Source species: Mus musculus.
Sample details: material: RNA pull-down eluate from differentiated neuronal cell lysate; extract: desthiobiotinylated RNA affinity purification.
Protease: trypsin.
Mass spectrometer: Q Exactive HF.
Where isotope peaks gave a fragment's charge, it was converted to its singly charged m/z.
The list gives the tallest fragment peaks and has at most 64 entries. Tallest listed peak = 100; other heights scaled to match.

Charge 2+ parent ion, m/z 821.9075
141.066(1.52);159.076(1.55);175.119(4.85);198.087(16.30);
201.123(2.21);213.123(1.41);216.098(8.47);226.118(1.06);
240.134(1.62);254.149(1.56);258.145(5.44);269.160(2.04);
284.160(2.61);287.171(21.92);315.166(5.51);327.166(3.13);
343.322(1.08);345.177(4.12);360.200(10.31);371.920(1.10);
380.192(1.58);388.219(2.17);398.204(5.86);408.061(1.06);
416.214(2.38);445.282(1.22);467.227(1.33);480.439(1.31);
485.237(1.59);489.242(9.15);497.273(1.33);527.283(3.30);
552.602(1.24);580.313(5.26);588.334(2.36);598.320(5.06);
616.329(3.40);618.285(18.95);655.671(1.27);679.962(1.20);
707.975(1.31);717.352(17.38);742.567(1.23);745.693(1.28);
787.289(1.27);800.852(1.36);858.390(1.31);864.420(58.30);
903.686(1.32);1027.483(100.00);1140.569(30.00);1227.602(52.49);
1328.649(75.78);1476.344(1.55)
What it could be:
1. ASGVTSLYFVEEGQR | almost certain
Formula: C72H111N19O25; Calculated monoisotopic mass: 1641.7999 Da; Error: +0.4 ppm; Backbone bonds with an ion: 12 of 14; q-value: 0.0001; From protein: tRNA (uracil-5-)-methyltransferase homolog A (Trmt2a, Q8BNV1)
Ions assigned:
175.119  y1
360.200  y3
489.242  y4
618.285  y5
717.352  y6
864.420  y7
1027.483  y8
1140.569  y9
1227.602  y10
1328.649  y11
159.076  b2
216.098  b3
315.166  b4
416.214  b5
616.329  b7
141.066  b2-H2O
198.087  b3-H2O
398.204  b5-H2O
485.237  b6-H2O
598.320  b7-H2O
287.171  a4
388.219  a5
588.334  a7
201.123  VT internal
240.134  GVT-H2O internal
258.145  GVT internal
345.177  SGVT internal